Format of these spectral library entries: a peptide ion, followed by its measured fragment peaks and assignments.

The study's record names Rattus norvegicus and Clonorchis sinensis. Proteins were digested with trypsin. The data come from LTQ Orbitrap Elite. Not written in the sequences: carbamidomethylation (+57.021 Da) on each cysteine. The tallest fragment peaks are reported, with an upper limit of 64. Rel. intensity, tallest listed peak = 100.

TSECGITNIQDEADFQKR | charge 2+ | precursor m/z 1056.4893
> 102.05; 11 (immonium E)
> 110.07; 15
> 116.07; 4
> 120.08; 9 (immonium F)
> 127.05; 4
> 129.07; 6
> 129.10; 13
> 133.04; 15 (immonium C(cam))
> 136.08; 7
> 143.12; 6
> 147.08; 5
> 161.09; 7 (a2)
> 171.08; 13 (b2-18)
> 175.12; 39 (y1)
> 189.09; 12 (b2)
> 197.13; 4 (int IT-18)
> 199.07; 6 (int SE-18)
> 210.09; 5
> 215.14; 4 (int IT)
> 216.10; 11 (int TN)
> 217.08; 8 (int SE)
> 218.06; 20 (int CG)
> 228.13; 4 (int NI)
> 240.13; 6
> 256.09; 4
> 272.07; 8 (int EC-18)
> 272.16; 5 (int GIT)
> 276.13; 4 (int FQ)
> 286.19; 6 (y2-17)
> 290.08; 6 (int EC)
> 300.12; 13 (b3-18)
> 303.15; 7
> 303.21; 7 (y2)
> 319.11; 5
> 329.09; 6 (int ECG-18)
> 329.18; 5 (int ITN)
> 331.14; 12 (int CGI)
> 335.15; 4
> 347.10; 6 (int ECG)
> 377.11; 4
> 414.18; 8
> 431.27; 7 (y3)
> 432.19; 6 (int CGIT)
> 444.29; 4
> 444.47; 10
> 444.60; 100
> 517.17; 5 (b5-18)
> 561.31; 5 (y4-17)
> 578.34; 39 (y4)
> 676.34; 4 (y5-17)
> 693.36; 5 (y5)
> 764.41; 10 (y6)
> 893.45; 21 (y7)
> 991.46; 5 (y8-17)
> 1008.47; 14 (y8)
> 1119.50; 5 (y9-17)
> 1136.54; 18 (y9)
> 1249.63; 11 (y10)
> 1250.60; 5
> 1346.62; 6 (y11-17)
> 1363.67; 12 (y11)
> 1364.65; 5
> 1464.71; 19 (y12)
> 1634.79; 4 (y14)
Assignment confidence: very high

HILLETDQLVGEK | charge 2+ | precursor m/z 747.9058
> 101.07; 6 (immonium Q)
> 102.05; 4 (immonium E)
> 110.07; 85 (immonium H)
> 120.08; 25
> 129.10; 19 (y1-18)
> 130.09; 8 (y1-17)
> 133.04; 4
> 136.07; 13
> 138.06; 9
> 147.11; 22 (y1)
> 156.07; 4
> 157.09; 4 (int VG)
> 159.09; 4
> 164.11; 31
> 169.09; 5
> 173.13; 11
> 175.12; 12
> 178.13; 23
> 183.15; 4
> 185.09; 4
> 185.16; 7 (int LV-28)
> 187.07; 4 (int GE)
> 197.13; 4
> 199.18; 9 (int IL-28)
> 201.12; 5
> 206.12; 5
> 213.08; 6
> 213.16; 6 (int LV)
> 215.14; 6 (int LE-28)
> 217.08; 6 (int TD)
> 217.13; 4
> 223.15; 100 (a2)
> 226.11; 5
> 227.17; 9 (int IL)
> 242.15; 4 (int QL)
> 243.13; 9 (int LE)
> 244.09; 10 (int DQ)
> 244.16; 4
> 245.12; 5
> 251.15; 34 (b2)
> 258.14; 7 (y2-18)
> 262.15; 6
> 276.06; 4
> 279.13; 4
> 298.14; 4
> 333.17; 15 (y3)
> 340.14; 4
> 345.14; 13 (int TDQ)
> 346.22; 26 (b3-18)
> 356.21; 5 (int LLE)
> 357.17; 4 (int DQL)
> 364.23; 9 (b3)
> 422.26; 4
> 432.24; 10 (y4)
> 444.22; 33
> 456.17; 6
> 458.22; 4 (int TDQL)
> 477.31; 5 (b4)
> 545.32; 6 (y5)
> 569.25; 4
> 587.26; 6
> 662.34; 5
> 663.34; 7
> 823.43; 5
Assignment confidence: high

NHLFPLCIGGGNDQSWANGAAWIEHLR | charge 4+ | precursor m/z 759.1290
> 101.07; 10 (immonium Q)
> 104.05; 18
> 110.07; 27 (immonium H)
> 115.05; 9 (int GG)
> 115.09; 10
> 120.08; 75 (immonium F)
> 127.05; 8
> 129.10; 47
> 130.06; 15
> 130.09; 10
> 133.04; 60 (immonium C(cam))
> 136.08; 23
> 147.11; 27
> 159.09; 73 (immonium W)
> 172.07; 8 (int GN)
> 175.12; 31 (y1)
> 198.09; 9
> 201.12; 16
> 211.14; 23 (int PL)
> 213.09; 16
> 216.14; 12
> 230.10; 17
> 235.08; 21 (b2-17)
> 235.11; 10
> 244.09; 12 (int DQ)
> 246.13; 14 (int LC-28)
> 250.12; 17
> 252.11; 97 (b2)
> 258.09; 36
> 260.20; 22
> 274.12; 17 (int LC)
> 280.17; 19
> 288.20; 16 (y2)
> 294.18; 12
> 330.16; 9
> 347.18; 11 (b3-18)
> 348.17; 12 (b3-17)
> 364.15; 8
> 365.20; 99 (b3)
> 366.19; 17
> 401.14; 13
> 401.20; 11
> 408.23; 16 (y3-17)
> 425.26; 25 (y3)
> 472.28; 32
> 484.26; 12 (int PLCI)
> 512.27; 100 (b4)
> 554.30; 27 (y4)
> 667.40; 27 (y5)
> 722.40; 21 (b6)
> 853.48; 30 (y6)
> 882.42; 12 (b7)
> 924.50; 19 (y7)
> 995.53; 12 (y8)
> 1014.49; 23
> 1052.58; 38 (y9)
> 1149.58; 12 (y10-17)
> 1166.60; 16 (b11)
> 1167.63; 28
> 1237.64; 17 (y11)
> 1238.65; 35
> 1423.72; 14 (y12)
> 1511.73; 17
> 1592.37; 12
Assignment confidence: very high